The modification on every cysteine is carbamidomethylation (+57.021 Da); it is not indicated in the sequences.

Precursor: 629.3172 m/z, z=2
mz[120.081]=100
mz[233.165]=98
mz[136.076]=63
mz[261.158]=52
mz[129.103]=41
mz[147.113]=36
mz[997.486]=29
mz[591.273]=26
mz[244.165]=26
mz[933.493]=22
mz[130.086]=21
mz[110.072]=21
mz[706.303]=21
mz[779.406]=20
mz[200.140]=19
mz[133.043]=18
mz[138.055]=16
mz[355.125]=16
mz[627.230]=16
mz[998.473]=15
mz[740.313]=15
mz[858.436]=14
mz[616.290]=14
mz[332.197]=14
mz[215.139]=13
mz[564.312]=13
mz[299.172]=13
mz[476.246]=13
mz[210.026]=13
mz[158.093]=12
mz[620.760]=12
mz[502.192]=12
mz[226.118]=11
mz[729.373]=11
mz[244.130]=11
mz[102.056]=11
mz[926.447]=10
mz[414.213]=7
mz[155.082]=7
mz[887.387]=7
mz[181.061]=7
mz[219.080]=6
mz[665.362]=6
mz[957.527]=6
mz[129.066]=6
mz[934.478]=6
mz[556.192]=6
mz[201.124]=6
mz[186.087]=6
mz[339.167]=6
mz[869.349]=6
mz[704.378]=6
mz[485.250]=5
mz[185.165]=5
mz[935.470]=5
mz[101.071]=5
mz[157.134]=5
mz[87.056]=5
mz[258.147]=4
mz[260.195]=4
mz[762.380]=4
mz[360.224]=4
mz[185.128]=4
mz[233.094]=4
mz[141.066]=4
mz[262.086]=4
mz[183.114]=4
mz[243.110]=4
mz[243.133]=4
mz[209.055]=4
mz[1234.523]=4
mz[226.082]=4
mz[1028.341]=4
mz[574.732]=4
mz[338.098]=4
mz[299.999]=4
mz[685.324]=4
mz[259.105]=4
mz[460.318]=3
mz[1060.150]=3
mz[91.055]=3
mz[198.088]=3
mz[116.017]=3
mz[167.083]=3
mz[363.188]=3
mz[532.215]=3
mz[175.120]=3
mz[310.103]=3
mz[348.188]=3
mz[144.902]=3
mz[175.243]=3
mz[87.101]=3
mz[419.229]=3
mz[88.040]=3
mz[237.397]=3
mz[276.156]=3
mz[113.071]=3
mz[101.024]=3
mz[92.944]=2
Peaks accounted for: y1 +K = 147.113; y3 +VN = 360.224; y5 +GF = 564.312; y6 +T = 665.362; y7 +N = 779.406; y8 +M[Oxidation] = 926.447; b2 +FL = 261.158; b3 +A = 332.197; b9 = 997.486; y1-H2O = 129.103; y1-NH3 = 130.086; y2-NH3 = 244.130; y7-NH3 = 762.380; a2 = 233.165; N immonium = 87.056; F immonium = 120.081
Ranked matches:
1) FLAM[Oxidation]NTGFVNK (99%)
Chemical formula: C57H88N14O16S; Calculated monoisotopic mass: 1256.6223 Da; Organism: Helicobacter pylori

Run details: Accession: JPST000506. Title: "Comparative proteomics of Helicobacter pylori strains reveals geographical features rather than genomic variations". Experimental condition: organism: Helicobacter pylori. enzyme=trypsin.